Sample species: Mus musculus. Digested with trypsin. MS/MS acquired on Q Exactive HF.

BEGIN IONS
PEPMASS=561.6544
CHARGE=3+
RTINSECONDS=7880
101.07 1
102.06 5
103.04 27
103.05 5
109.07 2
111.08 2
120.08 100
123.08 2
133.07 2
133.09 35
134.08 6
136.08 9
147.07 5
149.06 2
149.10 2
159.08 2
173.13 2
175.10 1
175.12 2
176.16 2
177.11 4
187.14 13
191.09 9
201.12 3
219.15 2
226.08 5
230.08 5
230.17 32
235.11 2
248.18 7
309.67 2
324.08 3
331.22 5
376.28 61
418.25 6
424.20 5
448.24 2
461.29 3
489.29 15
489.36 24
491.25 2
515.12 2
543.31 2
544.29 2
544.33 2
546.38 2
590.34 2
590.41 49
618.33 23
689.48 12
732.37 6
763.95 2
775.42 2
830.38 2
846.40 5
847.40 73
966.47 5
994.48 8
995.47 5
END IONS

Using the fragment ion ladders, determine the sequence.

The precursor appears at m/z 561.6544 with charge 3+; its neutral mass is 1681.941 Da.

y ions in order from the C-terminus, measured from water plus a proton (19.018):
y1 376.28: +357.26 = K(+229.16)
y2 489.36: +113.08 = L/I
y3 590.41: +101.05 = T
y4 689.48: +99.07 = V
Subtract the last y ion from the whole peptide (MH+): 993.47 = an unassigned stretch

The b series is read from the N-terminus and starts from a proton (1.007):
b1 331.22: +330.21 = T with the terminal +229.16
b2 418.25: +87.03 = S
b3 489.29: +71.04 = A
b4 618.33: +129.04 = E
b5 732.37: +114.04 = N
b6 847.40: +115.03 = D
b7 994.48: +147.08 = F

It matches [+229.1629]-TSAENDFVTIK[+229.1629], which is 1681.929 Da by calculation. Note that the steps do not separate L from I.

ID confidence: 99%
Fragment annotation:
m/z 120.08: Imm-F
m/z 847.40: b6
m/z 376.28: y1
m/z 590.41: y3
m/z 230.17: cleaved tag
m/z 489.36: y2
m/z 618.33: b4
m/z 489.29: b3
m/z 689.48: y4
m/z 994.48: b7
m/z 418.25: b2
m/z 732.37: b5
m/z 331.22: b1
m/z 102.06: Imm-E
m/z 230.08: int(ND)
m/z 966.47: a7
m/z 201.12: int(VT)
m/z 461.29: a3
m/z 590.34: a4
m/z 830.38: b6-NH3
m/z 173.13: int(VT-CO)
m/z 159.08: int(SA)